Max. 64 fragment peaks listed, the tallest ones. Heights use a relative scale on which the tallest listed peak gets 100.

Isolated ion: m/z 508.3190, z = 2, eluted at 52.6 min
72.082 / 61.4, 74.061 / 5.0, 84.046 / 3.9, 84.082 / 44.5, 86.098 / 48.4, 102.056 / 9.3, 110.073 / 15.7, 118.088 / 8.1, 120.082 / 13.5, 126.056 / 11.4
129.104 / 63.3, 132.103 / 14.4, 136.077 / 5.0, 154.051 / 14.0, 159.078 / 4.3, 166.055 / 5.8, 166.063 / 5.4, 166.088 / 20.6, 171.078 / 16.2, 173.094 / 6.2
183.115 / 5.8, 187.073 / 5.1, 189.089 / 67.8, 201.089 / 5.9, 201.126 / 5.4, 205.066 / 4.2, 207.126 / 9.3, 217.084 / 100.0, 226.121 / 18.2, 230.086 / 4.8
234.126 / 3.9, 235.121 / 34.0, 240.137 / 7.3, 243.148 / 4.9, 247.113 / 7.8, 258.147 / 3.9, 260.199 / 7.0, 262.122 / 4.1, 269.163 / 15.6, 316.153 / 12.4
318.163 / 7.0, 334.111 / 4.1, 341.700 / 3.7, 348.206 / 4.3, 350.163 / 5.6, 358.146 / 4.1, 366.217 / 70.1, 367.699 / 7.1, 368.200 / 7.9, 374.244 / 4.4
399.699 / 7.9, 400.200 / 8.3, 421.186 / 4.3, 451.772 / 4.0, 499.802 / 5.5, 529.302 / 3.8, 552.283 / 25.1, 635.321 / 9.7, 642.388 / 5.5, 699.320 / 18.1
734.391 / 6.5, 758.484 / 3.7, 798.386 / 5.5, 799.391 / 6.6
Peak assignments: no ion series assigned
ID: unidentified
Precursor neutral mass: 1014.623 Da
A peptide near this m/z would explain some peaks: SEVM(ox)GEPHL [z=2] - 132.103 is y1, 217.084 is b2, 269.163 is y2, 316.153 is b3, 366.217 is y3, 552.283 is y5, 699.320 is y6, 798.386 is y7

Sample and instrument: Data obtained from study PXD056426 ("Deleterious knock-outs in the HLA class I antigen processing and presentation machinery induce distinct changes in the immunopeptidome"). The sample derives from Homo sapiens. Experimental condition: strain: HAP1; material: cultured cells; extract: HLA class I immunopeptides (W6/32 immunoprecipitation). The samples were not digested with a protease. Which instrument and fragmentation? Q Exactive HF and HCD.